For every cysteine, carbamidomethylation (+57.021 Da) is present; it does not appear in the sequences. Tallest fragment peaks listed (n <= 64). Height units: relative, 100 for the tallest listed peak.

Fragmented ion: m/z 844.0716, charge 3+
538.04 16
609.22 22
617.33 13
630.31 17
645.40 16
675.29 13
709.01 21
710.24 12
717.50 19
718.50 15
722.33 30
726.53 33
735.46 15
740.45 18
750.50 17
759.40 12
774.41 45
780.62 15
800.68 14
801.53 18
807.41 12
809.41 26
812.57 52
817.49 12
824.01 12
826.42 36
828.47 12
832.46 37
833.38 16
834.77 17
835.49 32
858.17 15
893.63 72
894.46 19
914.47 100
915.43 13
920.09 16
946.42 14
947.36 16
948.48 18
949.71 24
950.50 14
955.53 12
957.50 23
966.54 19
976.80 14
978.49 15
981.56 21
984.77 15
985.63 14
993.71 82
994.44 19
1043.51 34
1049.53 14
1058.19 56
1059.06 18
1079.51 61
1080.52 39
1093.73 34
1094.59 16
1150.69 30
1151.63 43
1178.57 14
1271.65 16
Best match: DNDAESIANGHNNVTDLEVYLVK (secure)
Mods: none
Chemical formula: C107H168N30O41
Calculated mass: 2529.1983 Da
Bond coverage: 10 of 22
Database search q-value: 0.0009
Assigned peaks:
750.50,y(6)+
978.49,y(8)+
1079.51,y(9)+
1178.57,y(10)+
858.17,y(15)++
893.63,y(16)++
993.71,y(18)++
1058.19,y(19)++
1093.73,y(20)++
726.53,b(14)++
955.53,b(18)++
1080.52,y(9)+ 13C

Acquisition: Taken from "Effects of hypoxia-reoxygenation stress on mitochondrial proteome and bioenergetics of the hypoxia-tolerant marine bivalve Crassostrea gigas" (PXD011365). The sample under study is from Magallana gigas. Experimental condition: material: gill mitochondria; extract: phosphoprotein-enriched mitochondrial proteins. Enzyme used for proteolysis: trypsin. Fragment masses are of low resolution, good to about 0.5 m/z.